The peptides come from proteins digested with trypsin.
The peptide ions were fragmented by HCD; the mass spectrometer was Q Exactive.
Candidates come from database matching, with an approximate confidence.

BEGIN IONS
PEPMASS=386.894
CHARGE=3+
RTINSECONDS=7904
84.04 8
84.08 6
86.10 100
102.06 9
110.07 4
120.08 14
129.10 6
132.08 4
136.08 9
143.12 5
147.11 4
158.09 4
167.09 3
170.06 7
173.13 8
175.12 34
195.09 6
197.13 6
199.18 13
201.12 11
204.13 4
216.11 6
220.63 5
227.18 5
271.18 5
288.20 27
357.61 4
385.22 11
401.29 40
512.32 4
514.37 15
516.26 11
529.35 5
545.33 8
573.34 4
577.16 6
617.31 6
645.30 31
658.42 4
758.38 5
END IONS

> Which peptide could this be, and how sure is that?
LRDMEIILR
Conf.: confident, 99%

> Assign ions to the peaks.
{"175.12": "y1", "288.20": "y2", "401.29": "y3", "514.37": "y4", "385.22": "b3", "516.26": "b4", "645.30": "b5", "758.38": "b6", "158.09": "y1-NH3", "271.18": "y2-NH3", "617.31": "a5", "199.18": "int(II-CO)", "227.18": "int(II)", "84.04": "Imm-E-H2O", "86.10": "Imm-L/I", "102.06": "Imm-E"}

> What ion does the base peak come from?
m/z: 86.10 | Ion: Imm-L/I | Description: the immonium ion of leucine or isoleucine

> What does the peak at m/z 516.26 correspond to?
m/z 516.26 represents b4, namely the first 4 residues (LRDM), charge 1+.